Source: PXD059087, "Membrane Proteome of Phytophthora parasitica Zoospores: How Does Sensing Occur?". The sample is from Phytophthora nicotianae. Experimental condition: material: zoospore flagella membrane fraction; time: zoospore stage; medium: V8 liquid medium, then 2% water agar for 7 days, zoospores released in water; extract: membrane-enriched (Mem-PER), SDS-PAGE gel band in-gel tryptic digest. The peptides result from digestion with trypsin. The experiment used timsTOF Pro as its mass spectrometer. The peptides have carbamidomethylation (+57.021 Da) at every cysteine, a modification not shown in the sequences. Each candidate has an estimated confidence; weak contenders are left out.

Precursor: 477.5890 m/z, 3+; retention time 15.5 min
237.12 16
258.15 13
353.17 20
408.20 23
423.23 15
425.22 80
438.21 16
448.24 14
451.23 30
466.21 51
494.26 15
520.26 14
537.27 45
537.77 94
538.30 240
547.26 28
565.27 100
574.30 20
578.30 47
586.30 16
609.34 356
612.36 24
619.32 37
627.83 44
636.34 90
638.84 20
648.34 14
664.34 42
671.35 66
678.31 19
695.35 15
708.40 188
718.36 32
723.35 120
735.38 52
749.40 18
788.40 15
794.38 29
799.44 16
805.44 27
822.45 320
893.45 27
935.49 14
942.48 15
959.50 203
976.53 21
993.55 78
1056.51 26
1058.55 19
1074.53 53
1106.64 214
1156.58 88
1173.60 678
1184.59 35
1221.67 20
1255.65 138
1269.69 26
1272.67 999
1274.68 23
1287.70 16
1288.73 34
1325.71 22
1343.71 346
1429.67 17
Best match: SAVVDHNVALSYR 99%
PTMs: none
Calculated mass: 1429.7314 Da
Precursor error: +9.6 ppm
Order not shown by the fragments: S11-R13
Ion assignments:
y3: 425.22
y4: 538.30
y5: 609.34
y6: 708.40
y7: 822.45
y8: 959.50
y9: 1074.53
y9^2: 537.77
y10: 1173.60
y11: 1272.67
y12: 1343.71
b3: 258.15
b7: 723.35
b9: 893.45
y8-17: 942.48
y9-18: 1056.51
y10-17: 1156.58
y10-18^2: 578.30
y11-17: 1255.65
y11-18^2: 627.83
y12-18: 1325.71
b7-18^2: 353.17
a7: 695.35
int VVDH: 451.23